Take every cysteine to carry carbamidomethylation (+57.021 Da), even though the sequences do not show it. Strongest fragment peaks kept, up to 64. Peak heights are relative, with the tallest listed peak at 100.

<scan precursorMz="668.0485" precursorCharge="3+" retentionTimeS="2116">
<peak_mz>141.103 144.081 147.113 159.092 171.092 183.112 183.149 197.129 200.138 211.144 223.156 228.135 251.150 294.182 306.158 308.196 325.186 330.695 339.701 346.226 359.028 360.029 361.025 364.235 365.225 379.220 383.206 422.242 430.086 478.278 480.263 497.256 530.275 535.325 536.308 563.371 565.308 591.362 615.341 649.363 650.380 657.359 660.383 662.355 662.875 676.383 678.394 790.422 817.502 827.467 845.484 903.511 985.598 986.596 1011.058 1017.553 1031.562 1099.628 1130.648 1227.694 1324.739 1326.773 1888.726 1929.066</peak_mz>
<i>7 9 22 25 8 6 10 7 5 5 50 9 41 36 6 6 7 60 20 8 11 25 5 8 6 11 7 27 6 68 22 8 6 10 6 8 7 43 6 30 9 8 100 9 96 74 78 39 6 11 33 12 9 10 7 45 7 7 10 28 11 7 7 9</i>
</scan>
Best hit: HILNISPPLNLNPVWFK
Chance of being right: 99%
Alternatives: -
Calculated monoisotopic mass: 2001.1200 Da | Precursor mass error: +1.8 ppm | Share of listed intensity explained: 80% | Observed mass: 2001.124 Da
Labelled peaks:
y1: 147.11
Imm-W: 159.09
internal PL-CO: 183.15
internal PV: 197.13
internal LN-CO: 200.14
internal PL: 211.14
a2: 223.16
internal LN: 228.14
b2: 251.15
y2: 294.18
internal PPL: 308.20
internal PLN: 325.19
b6-H2O++: 330.70
b6++: 339.70
b3-H2O: 346.23
b3: 364.24
b7-H2O++: 379.22
internal PVW: 383.21
internal PPLN: 422.24
b4: 478.28
y3: 480.26
internal PVWF: 530.28
internal PPLNL: 535.33
a5: 563.37
b5: 591.36
internal PPLNLN: 649.36
b6-H2O: 660.38
y11++: 662.88
y5: 676.38
b6: 678.39
y6: 790.42
y7: 903.51
y8: 1017.55
b10: 1099.63
y10: 1227.69
y11: 1324.74

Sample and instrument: The biological material was derived from Homo sapiens. Sample details: run type: fraction series; strain: Hep3B; material: cells; health: hepatocellular carcinoma; method: Q Exactive, data-dependent LC-MS/MS; fraction: fraction 22. Fragmentation | HCD.